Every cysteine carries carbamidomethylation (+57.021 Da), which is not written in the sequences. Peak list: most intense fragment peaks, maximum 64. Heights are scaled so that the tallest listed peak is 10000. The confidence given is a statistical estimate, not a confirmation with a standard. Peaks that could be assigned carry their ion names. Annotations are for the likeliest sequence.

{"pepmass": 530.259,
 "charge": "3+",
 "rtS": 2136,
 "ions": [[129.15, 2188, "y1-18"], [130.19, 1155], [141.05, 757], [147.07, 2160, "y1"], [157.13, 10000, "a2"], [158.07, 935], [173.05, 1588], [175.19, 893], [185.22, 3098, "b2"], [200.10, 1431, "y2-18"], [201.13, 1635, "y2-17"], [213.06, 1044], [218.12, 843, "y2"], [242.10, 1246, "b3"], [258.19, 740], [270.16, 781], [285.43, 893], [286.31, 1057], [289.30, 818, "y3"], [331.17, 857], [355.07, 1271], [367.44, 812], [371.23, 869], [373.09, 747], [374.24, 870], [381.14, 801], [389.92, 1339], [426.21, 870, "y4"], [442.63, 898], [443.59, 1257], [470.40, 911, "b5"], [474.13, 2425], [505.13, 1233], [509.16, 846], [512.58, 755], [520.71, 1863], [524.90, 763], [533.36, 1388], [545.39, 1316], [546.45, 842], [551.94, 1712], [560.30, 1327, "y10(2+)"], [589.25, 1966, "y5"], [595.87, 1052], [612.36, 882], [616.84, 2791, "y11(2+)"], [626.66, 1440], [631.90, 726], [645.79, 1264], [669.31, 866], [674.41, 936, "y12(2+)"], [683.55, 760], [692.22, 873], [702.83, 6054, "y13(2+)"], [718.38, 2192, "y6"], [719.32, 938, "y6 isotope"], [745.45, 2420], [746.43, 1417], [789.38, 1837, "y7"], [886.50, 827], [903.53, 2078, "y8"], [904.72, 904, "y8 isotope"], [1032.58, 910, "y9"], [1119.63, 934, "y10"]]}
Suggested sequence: ALGDLSENAEYHAAK, 0.99
Modifications: none | Formula: C68H105N19O25 | Theoretical neutral mass: 1587.7529 Da | Intensity explained: 52% | Backbone bonds with an ion: 13 of 14 | Protein's organism: Methylorubrum extorquens | Measured neutral mass: 1587.755 Da

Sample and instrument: The specimen is from Methylorubrum extorquens PA1. Recorded for this sample: strain: PA1; material: bacterial cells. Digest: trypsin. Mass spectrometer Orbitrap Fusion, fragmentation HCD. MS2 resolution: low (0.5 m/z tolerance).